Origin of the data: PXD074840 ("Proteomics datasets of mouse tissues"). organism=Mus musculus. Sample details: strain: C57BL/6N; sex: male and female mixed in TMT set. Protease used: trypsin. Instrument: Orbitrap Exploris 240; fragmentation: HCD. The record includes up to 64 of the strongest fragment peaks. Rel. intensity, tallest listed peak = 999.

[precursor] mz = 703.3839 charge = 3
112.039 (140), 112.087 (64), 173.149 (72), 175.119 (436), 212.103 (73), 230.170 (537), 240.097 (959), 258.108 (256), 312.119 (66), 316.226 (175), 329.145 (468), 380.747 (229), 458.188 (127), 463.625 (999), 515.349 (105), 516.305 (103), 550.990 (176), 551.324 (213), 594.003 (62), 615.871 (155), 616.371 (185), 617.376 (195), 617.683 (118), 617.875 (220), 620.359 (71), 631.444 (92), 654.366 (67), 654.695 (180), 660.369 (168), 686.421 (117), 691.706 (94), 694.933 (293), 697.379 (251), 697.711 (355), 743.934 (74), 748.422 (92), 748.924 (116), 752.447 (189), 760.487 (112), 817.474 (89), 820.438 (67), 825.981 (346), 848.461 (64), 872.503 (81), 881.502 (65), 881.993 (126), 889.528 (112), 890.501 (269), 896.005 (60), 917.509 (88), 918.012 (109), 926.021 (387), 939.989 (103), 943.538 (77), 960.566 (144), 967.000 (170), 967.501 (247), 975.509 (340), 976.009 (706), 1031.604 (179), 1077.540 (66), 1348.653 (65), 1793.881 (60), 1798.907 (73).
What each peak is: 175.12 y1 +R, 631.44 y3 +VK[+229.1629], 316.23 y3 2+, 760.49 y4 +E, 380.75 y4 2+, 889.53 y5 +E, 960.57 y6 +A, 1031.60 y7 +A, 516.31 y7 2+, 694.93 y8 2+ +K[+229.1629], 752.45 y9 2+ +D, 825.98 y10 2+ +F, 890.50 y11 2+ +E, 594.00 y11 3+, 926.02 y12 2+ +A, 617.68 y12 3+, 660.37 y13 3+ +Q, 258.11 b2 +[+42.0106]-SQ, 329.15 b3 +A, 458.19 b4 +E, 1077.54 b7 +FDK[+229.1629], 1348.65 b10 +AAE, 515.35 y2-NH3, 872.50 y5-NH3, 943.54 y6-NH3, 686.42 y8-NH3 2+, 743.93 y9-NH3 2+, 817.47 y10-NH3 2+, 881.50 y11-H2O 2+, 881.99 y11-NH3 2+, 917.51 y12-NH3 2+, 240.10 b2-H2O, 312.12 b3-NH3, 697.38 precursor-H2O 3+, 697.71 precursor-NH3 3+, 620.36 FDK[+229.1629] internal, 112.09 imm(R-NH3), 230.17 tag ion, 918.01 y12-NH3 2+ isotope
Putative peptide: [+42.0106]-SQAEFDK[+229.1629]AAEEVK[+229.1629]R, probability 99%
Modifications: acetylation on the N-terminus, a TMT 6/10/11-plex tag on K7 and a TMT 6/10/11-plex tag on K13
Molecular formula: C86[13C]8H152N22[15N]2O30
Theoretical neutral mass: 2107.1315 Da
Bonds covered: 12 of 13
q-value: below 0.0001
Observed mass: 2107.130 Da